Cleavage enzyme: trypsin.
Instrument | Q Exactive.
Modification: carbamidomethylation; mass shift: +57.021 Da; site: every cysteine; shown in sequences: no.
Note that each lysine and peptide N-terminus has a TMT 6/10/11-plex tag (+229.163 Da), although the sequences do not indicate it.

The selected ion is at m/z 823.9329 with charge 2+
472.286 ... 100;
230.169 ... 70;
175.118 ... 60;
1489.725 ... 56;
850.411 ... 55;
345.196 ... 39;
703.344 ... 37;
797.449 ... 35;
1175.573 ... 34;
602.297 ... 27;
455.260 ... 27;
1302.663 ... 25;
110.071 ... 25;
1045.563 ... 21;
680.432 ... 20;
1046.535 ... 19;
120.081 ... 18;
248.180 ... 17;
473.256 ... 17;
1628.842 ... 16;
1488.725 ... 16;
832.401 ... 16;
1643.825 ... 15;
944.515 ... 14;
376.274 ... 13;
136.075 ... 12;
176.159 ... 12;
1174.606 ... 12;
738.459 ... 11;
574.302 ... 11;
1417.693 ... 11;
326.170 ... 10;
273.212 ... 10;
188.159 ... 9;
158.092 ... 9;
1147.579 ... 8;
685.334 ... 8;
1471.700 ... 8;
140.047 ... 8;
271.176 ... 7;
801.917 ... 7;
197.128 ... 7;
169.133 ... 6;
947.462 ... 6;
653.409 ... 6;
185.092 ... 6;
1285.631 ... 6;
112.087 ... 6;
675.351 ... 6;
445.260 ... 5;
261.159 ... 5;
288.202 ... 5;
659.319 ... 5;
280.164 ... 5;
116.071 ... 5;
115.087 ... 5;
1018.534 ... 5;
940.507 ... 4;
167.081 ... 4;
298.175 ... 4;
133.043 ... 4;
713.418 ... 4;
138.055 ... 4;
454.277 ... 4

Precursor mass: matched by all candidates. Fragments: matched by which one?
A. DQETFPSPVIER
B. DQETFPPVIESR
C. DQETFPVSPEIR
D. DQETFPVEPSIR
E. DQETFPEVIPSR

D

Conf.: 99%
Ion assignments: 112.09 (imm R-NH3), 120.08 (imm F), 158.09 (y1-NH3+), 167.08 (int. PS-H2O), 169.13 (int. PV-CO), 175.12 (y1+), 185.09 (int. PS), 197.13 (int. PV), 230.17 (cleaved tag), 271.18 (y2-NH3+), 280.16 (int. PSI-H2O), 288.20 (y2+), 298.18 (int. PSI), 326.17 (int. PVE), 345.20 (b1+), 445.26 (a2+), 454.28 (y4-H2O+), 455.26 (y4-NH3+), 472.29 (y4+), 473.26 (b2+), 574.30 (a3+), 602.30 (b3+), 675.35 (a4+), 685.33 (b4-H2O+), 703.34 (b4+), 797.45 (y7+), 832.40 (b5-H2O+), 850.41 (b5+), 944.52 (y8+), 947.46 (b6+), 1018.53 (a7+), 1045.56 (y9+), 1046.54 (b7+), 1147.58 (a8+), 1174.61 (y10+), 1175.57 (b8+), 1285.63 (y11-NH3+), 1302.66 (y11+)